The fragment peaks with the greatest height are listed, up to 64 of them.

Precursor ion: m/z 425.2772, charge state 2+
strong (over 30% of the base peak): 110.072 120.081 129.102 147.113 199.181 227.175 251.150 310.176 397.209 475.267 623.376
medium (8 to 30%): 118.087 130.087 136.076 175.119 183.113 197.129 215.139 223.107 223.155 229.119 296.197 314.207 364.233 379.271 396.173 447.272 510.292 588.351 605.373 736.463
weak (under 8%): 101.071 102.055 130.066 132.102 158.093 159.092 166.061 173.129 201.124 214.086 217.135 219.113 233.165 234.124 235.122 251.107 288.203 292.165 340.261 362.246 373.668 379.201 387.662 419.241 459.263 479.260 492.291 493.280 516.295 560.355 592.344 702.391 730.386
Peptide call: LLLLSYK
Estimated confidence: 99%
Calculated monoisotopic mass: 848.5371 Da
Precursor mass error: +3.2 ppm
Explained intensity: 52%
Neutral mass: 848.540 Da
Order taken from the database: none
Identified fragments: 129.102 -> y1-H2O+ | 130.087 -> y1-NH3+ | 136.076 -> imm Y | 147.113 -> y1+ | 173.129 -> LS-CO internal | 183.113 -> LS-H2O internal | 199.181 -> a2+ | 201.124 -> LS internal | 227.175 -> b2+ | 292.165 -> y2-H2O+ | 296.197 -> LLS-H2O internal | 310.176 -> y2+ | 314.207 -> LLS internal | 340.261 -> b3+ | 379.201 -> y3-H2O+ | 397.209 -> y3+ | 510.292 -> y4+ | 623.376 -> y5+ | 736.463 -> y6+

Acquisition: Species sampled: Drosophila melanogaster. Digestion was done with trypsin. MS instrument: Q Exactive | fragmentation: HCD.